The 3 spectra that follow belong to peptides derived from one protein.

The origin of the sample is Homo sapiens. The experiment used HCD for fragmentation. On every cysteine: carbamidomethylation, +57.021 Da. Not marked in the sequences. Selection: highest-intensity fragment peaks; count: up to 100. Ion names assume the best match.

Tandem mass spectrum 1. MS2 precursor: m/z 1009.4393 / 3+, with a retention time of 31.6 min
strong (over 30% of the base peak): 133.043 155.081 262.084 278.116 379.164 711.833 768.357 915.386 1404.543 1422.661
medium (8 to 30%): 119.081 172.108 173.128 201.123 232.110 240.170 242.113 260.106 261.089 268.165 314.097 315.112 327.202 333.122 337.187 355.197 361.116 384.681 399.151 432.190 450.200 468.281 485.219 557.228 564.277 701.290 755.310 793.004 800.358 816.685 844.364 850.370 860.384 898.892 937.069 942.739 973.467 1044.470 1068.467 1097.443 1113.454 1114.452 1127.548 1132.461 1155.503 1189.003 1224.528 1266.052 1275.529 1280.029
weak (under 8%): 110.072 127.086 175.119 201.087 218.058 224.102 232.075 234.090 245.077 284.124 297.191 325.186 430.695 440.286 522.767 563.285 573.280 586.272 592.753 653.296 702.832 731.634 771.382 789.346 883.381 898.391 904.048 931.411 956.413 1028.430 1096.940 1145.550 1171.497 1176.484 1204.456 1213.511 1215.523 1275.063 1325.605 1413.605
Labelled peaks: [(278.116, "y2"), (1422.661, "y13"), (133.043, "immonium C(cam)"), (711.833, "y13^2"), (379.164, "y3"), (268.165, "internal PGL"), (942.739, "y26^3"), (173.128, "a2"), (260.106, "y2-H2O"), (201.123, "b2"), (355.197, "b4"), (1155.503, "y10"), (242.113, "internal SPG"), (1280.029, "y23^2"), (315.112, "internal ATC-H2O"), (485.219, "internal PGLGC"), (468.281, "b5"), (361.116, "internal ECA"), (450.200, "y4"), (1068.467, "y9"), (432.190, "y4-H2O"), (327.202, "a4"), (333.122, "internal ATC"), (337.187, "b4-H2O"), (325.186, "internal PGLG"), (1325.605, "y12"), (771.382, "y7"), (931.411, "y8"), (284.124, "internal EPG"), (110.072, "immonium H"), (702.832, "y13-H2O^2"), (1413.605, "y26^2"), (224.102, "internal SPG-H2O"), (1171.497, "y21^2"), (956.413, "y17^2"), (563.285, "y5"), (440.286, "a5")]
Proposed sequence: LSPGLGCTDVDECAEPGLSHCHALATCV, firm, 99%

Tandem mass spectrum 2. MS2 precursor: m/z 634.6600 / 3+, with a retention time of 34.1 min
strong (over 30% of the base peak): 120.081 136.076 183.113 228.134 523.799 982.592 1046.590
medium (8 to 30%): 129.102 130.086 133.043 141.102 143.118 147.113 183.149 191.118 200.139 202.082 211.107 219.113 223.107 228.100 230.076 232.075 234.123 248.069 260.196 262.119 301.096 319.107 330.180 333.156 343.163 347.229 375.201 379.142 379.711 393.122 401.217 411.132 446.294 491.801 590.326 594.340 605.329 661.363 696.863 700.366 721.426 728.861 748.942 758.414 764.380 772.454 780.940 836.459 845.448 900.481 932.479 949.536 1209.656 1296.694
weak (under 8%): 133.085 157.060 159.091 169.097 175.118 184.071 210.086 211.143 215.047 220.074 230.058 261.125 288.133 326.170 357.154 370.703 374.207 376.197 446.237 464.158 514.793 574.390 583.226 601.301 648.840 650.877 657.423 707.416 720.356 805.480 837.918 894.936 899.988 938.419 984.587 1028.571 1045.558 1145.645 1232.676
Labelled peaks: [(228.134, "b2"), (1046.590, "y9"), (982.592, "y9-CH4SO"), (136.076, "immonium Y"), (523.799, "y9^2"), (120.081, "immonium F"), (211.107, "b2-NH3"), (133.043, "immonium C(cam)"), (234.123, "internal NF-CO"), (262.119, "internal NF"), (147.113, "y1"), (375.201, "b3"), (728.861, "y12^2"), (393.122, "internal CSY-H2O"), (333.156, "internal NFA"), (347.229, "y3"), (200.139, "a2"), (836.459, "y7"), (248.069, "internal CS"), (129.102, "y1-H2O"), (301.096, "internal ACS-H2O"), (379.142, "internal FAC"), (232.075, "internal AC"), (605.329, "y10^2"), (319.107, "internal ACS"), (191.118, "internal FA-CO"), (219.113, "internal FA"), (491.801, "y9-CH4SO^2"), (411.132, "internal CSY"), (1209.656, "y10"), (130.086, "y1-NH3"), (721.426, "y6"), (764.380, "y13^2"), (772.454, "y7-CH4SO"), (1296.694, "y11"), (183.149, "internal PL-CO"), (696.863, "y12-CH4SO^2"), (949.536, "y8"), (446.294, "y4"), (700.366, "internal PLDM[+15.9949]KV"), (260.196, "y2"), (837.918, "y14^2"), (230.058, "internal CS-H2O"), (220.074, "internal CS-CO"), (657.423, "y6-CH4SO"), (326.170, "internal PLD"), (601.301, "internal PLDM[+15.9949]K"), (1028.571, "y9-H2O"), (514.793, "y9-H2O^2"), (574.390, "y5"), (894.936, "y15^2"), (211.143, "internal PL"), (648.840, "y11^2"), (261.125, "internal YP"), (720.356, "y12-NH3^2"), (374.207, "internal YPL"), (446.237, "b4")]
Proposed sequence: INFACSYPLDM[+15.9949]KVSLK, good, 90%

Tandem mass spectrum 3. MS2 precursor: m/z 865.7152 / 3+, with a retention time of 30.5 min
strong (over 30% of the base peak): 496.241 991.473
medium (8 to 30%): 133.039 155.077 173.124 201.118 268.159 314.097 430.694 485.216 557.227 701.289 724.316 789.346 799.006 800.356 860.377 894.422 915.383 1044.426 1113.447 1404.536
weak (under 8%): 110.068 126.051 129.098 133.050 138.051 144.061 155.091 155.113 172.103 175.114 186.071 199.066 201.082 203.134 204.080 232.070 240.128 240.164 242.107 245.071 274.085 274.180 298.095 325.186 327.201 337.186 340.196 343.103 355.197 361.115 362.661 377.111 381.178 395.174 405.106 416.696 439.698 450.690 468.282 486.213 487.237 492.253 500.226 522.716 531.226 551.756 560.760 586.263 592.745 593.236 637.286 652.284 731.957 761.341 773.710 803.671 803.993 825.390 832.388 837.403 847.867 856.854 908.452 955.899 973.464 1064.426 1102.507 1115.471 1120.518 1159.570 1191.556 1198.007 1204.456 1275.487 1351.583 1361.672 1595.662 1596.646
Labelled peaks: [(991.473, "y9"), (496.241, "y9^2"), (724.316, "y6"), (799.006, "y22^3"), (894.422, "y8"), (485.216, "internal PGLGC"), (500.226, "y4"), (361.115, "internal ECA"), (1064.426, "y19^2"), (637.286, "y5"), (1120.518, "y10"), (1102.507, "y10-H2O"), (1198.007, "y22^2"), (355.197, "b4"), (1191.556, "y11"), (340.196, "y3"), (551.756, "y10-H2O^2"), (652.284, "internal PGLSHC"), (1351.583, "y12"), (973.464, "y9-H2O"), (327.201, "a4"), (468.282, "b5"), (492.253, "internal PGLSH"), (405.106, "internal DEC"), (837.403, "y7"), (1595.662, "y14"), (343.103, "internal ECA-H2O"), (586.263, "internal PGLGCT"), (325.186, "internal PGLG"), (487.237, "y9-H2O^2"), (337.186, "b4-H2O"), (362.661, "y6^2"), (377.111, "internal CTD"), (955.899, "y17^2"), (847.867, "y15^2"), (560.760, "y10^2")]
Proposed sequence: LSPGLGCTDVDECAEPGLSHCHAL, firm, 99%

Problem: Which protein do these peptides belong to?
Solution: Uromodulin (UMOD, P07911).

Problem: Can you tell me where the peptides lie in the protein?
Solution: LSPGLGCTDVDECAEPGLSHCHAL (100-123), LSPGLGCTDVDECAEPGLSHCHALATCV (100-127), INFACSYPLDMKVSLK (421-436).

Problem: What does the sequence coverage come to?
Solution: Coverage by residue: 44 of 640 (7%).